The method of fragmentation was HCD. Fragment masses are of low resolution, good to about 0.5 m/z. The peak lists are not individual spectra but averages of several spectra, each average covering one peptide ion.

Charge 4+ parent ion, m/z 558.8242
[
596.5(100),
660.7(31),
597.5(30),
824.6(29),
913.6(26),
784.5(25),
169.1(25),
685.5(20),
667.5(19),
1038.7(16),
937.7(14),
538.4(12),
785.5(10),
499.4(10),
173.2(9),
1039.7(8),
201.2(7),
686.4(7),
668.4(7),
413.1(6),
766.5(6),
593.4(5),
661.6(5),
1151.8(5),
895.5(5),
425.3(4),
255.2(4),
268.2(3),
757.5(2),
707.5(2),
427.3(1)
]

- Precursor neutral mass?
  Taking the proton mass 1.00728 off the m/z and then multiplying by 4 gives 2231.268 Da.

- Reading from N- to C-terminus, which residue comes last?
  It is arginine (R).

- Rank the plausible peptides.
  SLLHSFVEPALTLDIPVKPR (high)

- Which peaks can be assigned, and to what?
  596.5: y5; 660.7: y12^2; 597.5: y5 M+1; 824.6: y7; 913.6: b8; 784.5: b7; 685.5: b6; 667.5: b6-H2O; 1038.7: y9; 937.7: y8; 538.4: b5; 785.5: b7 M+1; 499.4: y4; 173.2: a2; 1039.7: y9 M+1; 201.2: b2; 686.4: b6 M+1; 668.4: b6-H2O M+1; 413.1: y7^2; 766.5: b7-H2O; 1151.8: y10; 895.5: b8-H2O; 255.2: y2-NH3

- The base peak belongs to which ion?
  Peak at m/z 596.5, assigned y5: the last 5 residues (PVKPR), charge 1+.

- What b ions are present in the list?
  b2, b5, b6, b7 and b8.